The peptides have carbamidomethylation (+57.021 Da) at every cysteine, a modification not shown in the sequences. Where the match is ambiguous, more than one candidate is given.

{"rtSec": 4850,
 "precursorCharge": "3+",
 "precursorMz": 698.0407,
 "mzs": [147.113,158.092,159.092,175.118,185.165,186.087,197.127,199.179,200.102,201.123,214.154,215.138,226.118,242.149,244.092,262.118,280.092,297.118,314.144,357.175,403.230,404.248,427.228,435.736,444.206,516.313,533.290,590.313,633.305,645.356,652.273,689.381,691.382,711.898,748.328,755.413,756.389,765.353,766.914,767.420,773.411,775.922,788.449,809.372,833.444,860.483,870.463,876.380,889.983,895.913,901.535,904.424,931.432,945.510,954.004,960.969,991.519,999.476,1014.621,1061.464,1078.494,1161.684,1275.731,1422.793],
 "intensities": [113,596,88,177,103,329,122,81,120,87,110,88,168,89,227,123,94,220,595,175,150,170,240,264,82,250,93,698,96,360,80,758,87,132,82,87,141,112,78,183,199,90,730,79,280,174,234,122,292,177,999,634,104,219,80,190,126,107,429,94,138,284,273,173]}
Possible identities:
- NAQLDQFNFILVVGEKEK (prob. 99%)
Modifications: none; Molecular formula: C95H150N24O29; Monoisotopic mass: 2091.1001 Da; Share of listed intensity explained: 66%; Precursor neutral mass: 2091.100 Da; Order not fixed by the main ion series: N1-A2, K16-E17
Peaks accounted for:
mz,ion
147.113,y(1) +K
404.248,y(3) +KE
533.290,y(4) +E
590.313,y(5) +G
689.381,y(6) +V
788.449,y(7) +V
901.535,y(8) +L
1014.621,y(9) +I
1161.684,y(10) +F
1275.731,y(11) +N
1422.793,y(12) +F
711.898,y(12)++
775.922,y(13)++ +Q
833.444,y(14)++ +D
889.983,y(15)++ +L
954.004,y(16)++ +Q
186.087,b(2) +NA
314.144,b(3) +Q
427.228,b(4) +L
931.432,b(8)
1078.494,b(9) +F
767.420,y(13)-NH3++
945.510,y(16)-NH3++
297.118,b(3)-NH3
1061.464,b(9)-NH3
158.092,a(2)
200.102,internal-AQ
214.154,internal-QL-CO
242.149,internal-QL
244.092,internal-DQ
262.118,internal-FN
357.175,internal-QLD
444.206,internal-GEKE

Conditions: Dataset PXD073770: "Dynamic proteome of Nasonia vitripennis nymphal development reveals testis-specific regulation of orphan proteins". Source species: Nasonia vitripennis. Protein cleavage by trypsin. Instrument for these spectra: Q Exactive HF.